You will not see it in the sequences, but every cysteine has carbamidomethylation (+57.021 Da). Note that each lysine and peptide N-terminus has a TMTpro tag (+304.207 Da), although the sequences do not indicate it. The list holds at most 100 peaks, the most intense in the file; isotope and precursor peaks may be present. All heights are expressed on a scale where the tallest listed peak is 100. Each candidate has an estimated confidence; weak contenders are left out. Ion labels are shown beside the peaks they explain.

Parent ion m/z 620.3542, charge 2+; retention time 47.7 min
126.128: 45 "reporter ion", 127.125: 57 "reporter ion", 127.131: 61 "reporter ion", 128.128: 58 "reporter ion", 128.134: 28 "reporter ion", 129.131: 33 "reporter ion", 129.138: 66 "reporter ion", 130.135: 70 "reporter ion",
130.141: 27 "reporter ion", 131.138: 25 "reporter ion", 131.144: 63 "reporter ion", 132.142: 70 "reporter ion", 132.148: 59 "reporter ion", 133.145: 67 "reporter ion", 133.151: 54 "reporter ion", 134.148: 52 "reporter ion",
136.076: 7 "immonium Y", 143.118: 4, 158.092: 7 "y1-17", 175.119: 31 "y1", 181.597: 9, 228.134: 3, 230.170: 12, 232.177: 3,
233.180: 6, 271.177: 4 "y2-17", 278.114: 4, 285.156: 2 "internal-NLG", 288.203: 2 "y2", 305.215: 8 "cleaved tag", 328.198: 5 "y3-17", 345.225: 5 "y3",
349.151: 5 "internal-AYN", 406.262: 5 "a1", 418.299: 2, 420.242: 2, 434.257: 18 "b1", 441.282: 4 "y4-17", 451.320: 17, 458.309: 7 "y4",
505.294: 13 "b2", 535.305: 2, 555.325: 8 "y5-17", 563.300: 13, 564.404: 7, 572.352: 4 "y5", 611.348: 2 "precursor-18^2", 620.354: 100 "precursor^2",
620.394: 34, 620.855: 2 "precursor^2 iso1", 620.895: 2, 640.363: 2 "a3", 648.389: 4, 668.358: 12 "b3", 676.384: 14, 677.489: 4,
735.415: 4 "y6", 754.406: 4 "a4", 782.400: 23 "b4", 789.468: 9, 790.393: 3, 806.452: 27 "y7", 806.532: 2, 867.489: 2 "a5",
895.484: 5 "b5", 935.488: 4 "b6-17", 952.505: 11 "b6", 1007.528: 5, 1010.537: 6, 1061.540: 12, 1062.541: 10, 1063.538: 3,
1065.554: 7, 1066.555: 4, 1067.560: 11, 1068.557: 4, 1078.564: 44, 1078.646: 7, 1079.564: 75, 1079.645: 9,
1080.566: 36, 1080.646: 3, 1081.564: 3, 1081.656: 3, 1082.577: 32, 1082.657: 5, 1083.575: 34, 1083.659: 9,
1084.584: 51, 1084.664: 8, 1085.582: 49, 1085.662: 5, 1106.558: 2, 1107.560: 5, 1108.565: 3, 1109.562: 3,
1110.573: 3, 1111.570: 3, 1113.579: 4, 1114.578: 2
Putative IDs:
  EAYNLGIR - 99%
Mods: only the fixed ones | Chemical formula: C49[13C]7H91N13[15N]2O16 | Theoretical neutral mass: 1238.6944 Da | Share of listed intensity explained: 65% | Bonds covered: 7 of 7 | Organism: Mus musculus | Precursor neutral mass: 1238.694 Da | Order not shown by the fragments: none

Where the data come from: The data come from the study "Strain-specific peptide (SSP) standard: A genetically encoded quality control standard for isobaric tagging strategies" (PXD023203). Taxonomy: Mus musculus. Sample details: material: liver; mixed channels: liver from 8 mouse strains (129S1/SvImJ, A/J, C57BL/6J, CAST/EiJ, NOD/ShiLtJ, NZO/HlLtJ, PWK/PhJ, WSB/EiJ). Peptides were generated by digestion with trypsin. The peptide ions were fragmented by HCD; the mass spectrometer was Orbitrap Eclipse.